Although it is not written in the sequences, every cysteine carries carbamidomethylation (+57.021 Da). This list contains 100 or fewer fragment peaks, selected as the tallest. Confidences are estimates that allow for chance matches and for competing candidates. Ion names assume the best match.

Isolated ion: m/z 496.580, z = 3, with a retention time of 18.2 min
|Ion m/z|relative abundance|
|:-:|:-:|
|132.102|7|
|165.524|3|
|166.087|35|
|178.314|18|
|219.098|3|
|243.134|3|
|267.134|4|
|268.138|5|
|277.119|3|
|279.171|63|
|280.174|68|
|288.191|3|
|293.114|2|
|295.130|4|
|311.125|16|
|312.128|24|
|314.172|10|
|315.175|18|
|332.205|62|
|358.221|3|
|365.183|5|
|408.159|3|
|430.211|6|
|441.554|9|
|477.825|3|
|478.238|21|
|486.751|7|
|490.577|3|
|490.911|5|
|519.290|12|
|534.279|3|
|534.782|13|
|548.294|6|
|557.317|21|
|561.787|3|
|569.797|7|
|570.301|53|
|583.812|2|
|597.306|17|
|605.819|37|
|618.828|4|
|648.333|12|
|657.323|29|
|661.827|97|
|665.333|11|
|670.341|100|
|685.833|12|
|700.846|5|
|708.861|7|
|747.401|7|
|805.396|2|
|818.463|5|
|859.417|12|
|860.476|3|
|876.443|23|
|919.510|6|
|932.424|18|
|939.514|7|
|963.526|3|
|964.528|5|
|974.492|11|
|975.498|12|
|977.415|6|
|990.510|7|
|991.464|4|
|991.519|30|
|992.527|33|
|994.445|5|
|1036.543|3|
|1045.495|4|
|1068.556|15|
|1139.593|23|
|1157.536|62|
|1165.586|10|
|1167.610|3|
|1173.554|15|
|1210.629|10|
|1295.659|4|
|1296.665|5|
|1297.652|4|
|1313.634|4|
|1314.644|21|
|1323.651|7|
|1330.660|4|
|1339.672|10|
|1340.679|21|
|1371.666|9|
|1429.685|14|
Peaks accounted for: 166.087 = y1+, 277.119 = y2-H2O+, 295.130 = y2+, 315.175 = b3+, 332.205 = c3+, 490.577 = p-H2O+++, 534.782 = c9++, 557.317 = c5+, 561.787 = b10++, 570.301 = c10++, 597.306 = b11++, 605.819 = c11++, 657.323 = z11++, 661.827 = b12++, 665.333 = y11++, 670.341 = c12++, 685.833 = z12++, 932.424 = z8+, 939.514 = c8+, 1045.495 = y9+, 1068.556 = c9+, 1139.593 = c10+, 1157.536 = z10+, 1173.554 = y10+, 1210.629 = c11+, 1313.634 = z11+, 1314.644 = z11+H+, 1339.672 = c12+, 1371.666 = z12+H+
Assignment: TGRQPRPEEAAEF
Confidence: confident
Mods: none; Theoretical neutral mass: 1486.7165 Da; Intensity explained: 55%; Backbone bonds with an ion: 10 of 12; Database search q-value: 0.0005; Protein match: Glyoxylate reductase/hydroxypyruvate reductase (GRHPR, Q9UBQ7); Protein's organism: Homo sapiens; Neutral mass: 1486.718 Da

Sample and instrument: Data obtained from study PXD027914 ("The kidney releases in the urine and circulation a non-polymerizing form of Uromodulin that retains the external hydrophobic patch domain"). Taxon: Homo sapiens. Sample details: method: Orbitrap Fusion Lumos, chymotrypsin digest, EThcD. Digestion: chymotrypsin. Peptides were fragmented with EThcD.